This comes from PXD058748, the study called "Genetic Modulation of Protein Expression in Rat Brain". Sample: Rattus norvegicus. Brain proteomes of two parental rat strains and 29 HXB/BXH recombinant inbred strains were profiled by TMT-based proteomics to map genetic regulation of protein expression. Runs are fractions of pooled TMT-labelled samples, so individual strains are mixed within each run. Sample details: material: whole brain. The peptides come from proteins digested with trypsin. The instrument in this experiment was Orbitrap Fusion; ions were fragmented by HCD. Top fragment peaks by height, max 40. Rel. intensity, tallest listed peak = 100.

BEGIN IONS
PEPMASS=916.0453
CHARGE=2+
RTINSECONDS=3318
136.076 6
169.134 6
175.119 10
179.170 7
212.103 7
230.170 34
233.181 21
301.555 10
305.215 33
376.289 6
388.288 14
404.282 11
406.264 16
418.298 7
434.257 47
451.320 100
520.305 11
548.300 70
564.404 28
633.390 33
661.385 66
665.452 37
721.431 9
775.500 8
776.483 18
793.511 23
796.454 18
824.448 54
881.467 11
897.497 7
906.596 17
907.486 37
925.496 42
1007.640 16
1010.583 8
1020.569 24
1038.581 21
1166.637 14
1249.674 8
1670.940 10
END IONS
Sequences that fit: {"(+304.21)-ENLYTIQTLK(+304.21)": 0.99}
Mass error: +0.7 ppm
Matched intensity: 82%
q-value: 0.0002
Source protein: Epsin-3 (Epn3, Q4V882)
Residues: 98-107
Protein's organism: Rattus norvegicus
Precursor neutral mass: 1830.076 Da
Residues whose order the peaks leave open: none
Ions assigned: 451.320 y(1) +K(+304.21), 564.404 y(2) +L, 665.452 y(3) +T, 793.511 y(4) +Q, 906.596 y(5) +I, 1007.640 y(6) +T, 434.257 b(1) +(+304.21)-E, 548.300 b(2) +N, 661.385 b(3) +L, 824.448 b(4) +Y, 925.496 b(5) +T, 1038.581 b(6) +I, 1166.637 b(7) +Q, 775.500 y(4)-H2O, 776.483 y(4)-NH3, 907.486 b(5)-H2O, 1020.569 b(6)-H2O, 1249.674 b(8)-H2O, 406.264 a(1), 520.305 a(2), 633.390 a(3), 796.454 a(4), 897.497 a(5), 1010.583 a(6), 136.076 Y immonium, 305.215 intact tag